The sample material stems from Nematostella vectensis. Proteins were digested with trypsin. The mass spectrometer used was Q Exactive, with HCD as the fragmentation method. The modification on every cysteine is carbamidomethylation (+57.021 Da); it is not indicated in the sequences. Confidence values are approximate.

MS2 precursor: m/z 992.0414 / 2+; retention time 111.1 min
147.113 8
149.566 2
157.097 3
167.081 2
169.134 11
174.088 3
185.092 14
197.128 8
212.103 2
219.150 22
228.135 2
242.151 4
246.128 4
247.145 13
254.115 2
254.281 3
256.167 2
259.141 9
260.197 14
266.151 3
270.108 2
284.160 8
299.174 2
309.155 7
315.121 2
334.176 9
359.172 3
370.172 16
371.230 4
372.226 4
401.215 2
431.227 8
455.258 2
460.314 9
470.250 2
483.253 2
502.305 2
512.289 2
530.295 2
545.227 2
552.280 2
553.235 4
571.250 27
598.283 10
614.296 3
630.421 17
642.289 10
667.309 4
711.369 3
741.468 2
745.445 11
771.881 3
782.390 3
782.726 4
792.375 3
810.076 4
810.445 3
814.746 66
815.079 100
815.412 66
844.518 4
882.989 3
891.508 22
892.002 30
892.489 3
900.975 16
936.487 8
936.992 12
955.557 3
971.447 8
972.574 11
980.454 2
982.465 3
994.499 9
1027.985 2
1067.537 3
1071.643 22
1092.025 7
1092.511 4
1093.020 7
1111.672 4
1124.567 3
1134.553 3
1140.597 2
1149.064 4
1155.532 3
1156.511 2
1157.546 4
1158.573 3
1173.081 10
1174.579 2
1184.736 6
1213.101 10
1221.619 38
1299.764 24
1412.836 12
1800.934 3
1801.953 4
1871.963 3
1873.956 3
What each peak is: 147.113 y1 +K | 260.197 y2 +L | 460.314 y4 +TV | 630.421 y6 +GL | 745.445 y7 +D | 844.518 y8 +V | 972.574 y9 +Q | 1071.643 y10 +V | 1184.736 y11 +I | 1299.764 y12 +D | 1412.836 y13 +I | 891.508 y17(2+) | 571.250 b6 | 955.557 y9-NH3 | 882.989 y17-NH3(2+) | 553.235 b6-H2O | 667.309 b7-NH3 | 1221.619 b12-NH3 | 174.088 a2 | 299.174 internal-GQI | 370.172 internal-PSGQ | 371.230 internal-GLTV | 598.283 internal-PSGQID | 892.002 y17(2+) isotope
Match: NSPSGQIDIVQVDGLTVLK (99%)
PTMs: none; Monoisotopic mass: 1982.0684 Da; Mass error: -0.1 ppm; Share of listed intensity explained: 34%; Bond coverage: 12 of 18; Protein: Eukaryotic translation initiation factor 3 subunit H (v1g168210, A7SA47); Protein's organism: Nematostella vectensis; Neutral mass: 1982.068 Da; Residues whose order the peaks leave open: N1-S2, P3-Q6, G14-L15, T16-V17
Apparently also in the isolation window: FVSPVPPNFDAPPANYNREPFNLQLK (3+, m/z 991.18): 247.145 b2 | 334.176 b3 | 431.227 b4 | 530.295 b5 | 1800.934 y15